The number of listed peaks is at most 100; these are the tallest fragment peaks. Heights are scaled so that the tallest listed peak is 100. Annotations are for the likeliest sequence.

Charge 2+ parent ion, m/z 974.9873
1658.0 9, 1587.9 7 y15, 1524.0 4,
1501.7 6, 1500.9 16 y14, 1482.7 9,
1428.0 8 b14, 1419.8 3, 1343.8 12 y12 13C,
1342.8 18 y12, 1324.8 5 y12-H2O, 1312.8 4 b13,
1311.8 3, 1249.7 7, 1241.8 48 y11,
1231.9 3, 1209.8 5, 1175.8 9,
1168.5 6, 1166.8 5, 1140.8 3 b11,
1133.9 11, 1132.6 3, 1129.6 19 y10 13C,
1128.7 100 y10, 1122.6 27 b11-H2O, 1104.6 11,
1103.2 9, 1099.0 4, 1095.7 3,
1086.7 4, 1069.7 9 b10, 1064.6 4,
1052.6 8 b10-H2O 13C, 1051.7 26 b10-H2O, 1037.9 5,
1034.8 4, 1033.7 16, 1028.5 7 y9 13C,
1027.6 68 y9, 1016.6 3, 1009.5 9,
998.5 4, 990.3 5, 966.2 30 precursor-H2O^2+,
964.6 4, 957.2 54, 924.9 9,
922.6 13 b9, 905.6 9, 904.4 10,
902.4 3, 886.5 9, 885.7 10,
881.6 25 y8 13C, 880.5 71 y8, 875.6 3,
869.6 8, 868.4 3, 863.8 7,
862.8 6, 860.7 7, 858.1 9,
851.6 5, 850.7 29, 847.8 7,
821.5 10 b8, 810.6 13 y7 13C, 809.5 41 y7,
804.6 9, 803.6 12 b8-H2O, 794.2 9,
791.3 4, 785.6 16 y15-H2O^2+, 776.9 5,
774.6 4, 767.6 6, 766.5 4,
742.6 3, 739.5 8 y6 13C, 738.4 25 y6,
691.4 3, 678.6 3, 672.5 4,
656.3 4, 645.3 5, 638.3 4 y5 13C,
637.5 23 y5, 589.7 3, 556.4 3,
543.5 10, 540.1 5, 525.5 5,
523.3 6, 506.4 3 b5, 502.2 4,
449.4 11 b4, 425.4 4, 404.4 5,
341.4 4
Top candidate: FTLSGTTLTFAATDFEAR
Probability correct: 0.99
Modifications: none
Calculated monoisotopic mass: 1947.9578 Da
Mass error: +1.1 ppm
Share of listed intensity explained: 59%
Backbone bonds with an ion: 12 of 17
Neutral mass: 1947.960 Da

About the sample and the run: Species listed for the study: Bathymodiolus thermophilus and Bathymodiolus azoricus. Proteins were cut into peptides with trypsin. Expect fragment mass errors of up to 0.5 m/z.